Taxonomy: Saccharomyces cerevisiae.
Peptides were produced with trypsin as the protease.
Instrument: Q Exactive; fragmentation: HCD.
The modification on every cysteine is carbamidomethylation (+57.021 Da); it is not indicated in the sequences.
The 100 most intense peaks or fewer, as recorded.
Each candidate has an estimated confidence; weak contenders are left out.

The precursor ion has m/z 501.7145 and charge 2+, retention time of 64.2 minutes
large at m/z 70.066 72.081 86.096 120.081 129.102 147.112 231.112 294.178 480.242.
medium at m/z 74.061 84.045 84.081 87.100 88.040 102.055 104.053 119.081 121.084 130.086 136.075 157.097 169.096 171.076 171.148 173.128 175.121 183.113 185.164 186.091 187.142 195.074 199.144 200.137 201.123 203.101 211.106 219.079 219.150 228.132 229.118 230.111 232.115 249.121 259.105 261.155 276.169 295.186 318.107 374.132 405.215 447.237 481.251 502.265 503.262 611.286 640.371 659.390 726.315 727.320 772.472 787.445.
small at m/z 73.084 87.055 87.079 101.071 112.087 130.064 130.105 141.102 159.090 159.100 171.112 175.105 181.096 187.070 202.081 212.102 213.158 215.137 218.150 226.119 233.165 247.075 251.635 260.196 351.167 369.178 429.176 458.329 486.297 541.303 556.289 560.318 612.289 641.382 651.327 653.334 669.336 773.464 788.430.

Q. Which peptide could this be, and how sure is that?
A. EFDMGEFK - 99%

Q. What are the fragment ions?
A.
120.08	imm(F)
129.10	y1-H2O
294.18	y2
480.24	y4
147.11	y1
84.08	imm(K-NH3)
130.09	y1-NH3
249.12	a2
726.32	y6
259.11	b2-H2O
374.13	b3-H2O
611.29	y5
84.05	imm(E-H2O)
104.05	imm(M)
121.08	imm(F) iso1
88.04	imm(D)
727.32	y6 iso1
102.06	a1
405.22	y3-H2O
276.17	y2-H2O
612.29	y5 iso1
130.11	y1-H2O iso1

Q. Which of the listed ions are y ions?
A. y1, y2, y4, y5 and y6.

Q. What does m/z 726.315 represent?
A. m/z 726.315 is due to y6, that is, the last 6 residues (DMGEFK), charge 1+.